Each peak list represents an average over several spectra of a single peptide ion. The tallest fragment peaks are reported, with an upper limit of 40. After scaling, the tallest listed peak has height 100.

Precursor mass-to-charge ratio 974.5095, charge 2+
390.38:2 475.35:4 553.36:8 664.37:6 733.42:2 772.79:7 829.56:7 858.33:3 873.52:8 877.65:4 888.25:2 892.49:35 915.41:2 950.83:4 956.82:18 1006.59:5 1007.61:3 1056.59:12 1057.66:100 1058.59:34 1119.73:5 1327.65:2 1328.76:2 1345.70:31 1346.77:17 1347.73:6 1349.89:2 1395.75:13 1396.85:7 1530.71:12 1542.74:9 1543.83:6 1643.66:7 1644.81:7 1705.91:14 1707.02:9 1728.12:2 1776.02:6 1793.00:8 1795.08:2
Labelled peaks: a1 at 390.38, b2 at 475.35, y4 at 553.36, b5 at 829.56, y7-H2O at 873.52, y8 at 1006.59, y8 isotope at 1007.61, b7 at 1057.66, b7 isotope at 1058.59, y9 at 1119.73, y11-H2O at 1327.65, y11 at 1345.70, y11 isotope at 1346.77, b10 at 1395.75, b10 isotope at 1396.85, y13 at 1530.71, b11 at 1542.74, b11 isotope at 1543.83, b12 at 1705.91, b12 isotope at 1707.02, b13-NH3 at 1776.02, b13 at 1793.00
Top hit: (+304.21)-LGQPELDPIQFYSH - 0.99
Formula: C83[13C]7H134N21[15N]O26 | Theoretical neutral mass: 1947.0045 Da | Bonds covered: 10 of 13 | Source protein: ABC transporter I family member 6, chloroplastic (ABCI6, Q9CAF5) | Species: Arabidopsis thaliana

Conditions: Biological source: Arabidopsis thaliana. Peptides were fragmented with CID. Fragment tolerance: 0.5 m/z.